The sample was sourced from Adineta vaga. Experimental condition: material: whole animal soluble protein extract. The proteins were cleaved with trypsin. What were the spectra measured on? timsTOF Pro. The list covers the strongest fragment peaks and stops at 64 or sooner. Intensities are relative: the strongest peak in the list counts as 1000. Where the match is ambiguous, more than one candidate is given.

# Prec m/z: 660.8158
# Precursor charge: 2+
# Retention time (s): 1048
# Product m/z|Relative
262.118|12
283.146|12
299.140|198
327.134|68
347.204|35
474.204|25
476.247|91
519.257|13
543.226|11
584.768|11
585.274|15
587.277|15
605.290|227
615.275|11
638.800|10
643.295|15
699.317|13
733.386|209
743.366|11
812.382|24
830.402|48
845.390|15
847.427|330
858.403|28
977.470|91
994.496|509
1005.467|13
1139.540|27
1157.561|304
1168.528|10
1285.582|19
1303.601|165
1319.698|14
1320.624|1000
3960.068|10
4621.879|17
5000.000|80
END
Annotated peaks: precursor+ (1320.624), y8+ (994.496), y7+ (847.427), y9+ (1157.561), y5+ (605.290), y6+ (733.386), a2+ (299.140), y8-NH3+ (977.470), y4+ (476.247), b2+ (327.134), y7-NH3+ (830.402), y3+ (347.204), y9-H2O+ (1139.540), b3+ (474.204), y5-H2O+ (587.277), b6+ (845.390), b5-NH3+ (699.317), int. FNKE (519.257), int. FN (262.118)
Possible sequences: {"YYFNKEEATR": "99%"}
Chemical formula: C60H85N15O19
Monoisotopic mass: 1319.6146 Da
Mass error: +1.8 ppm
Measured neutral mass: 1319.617 Da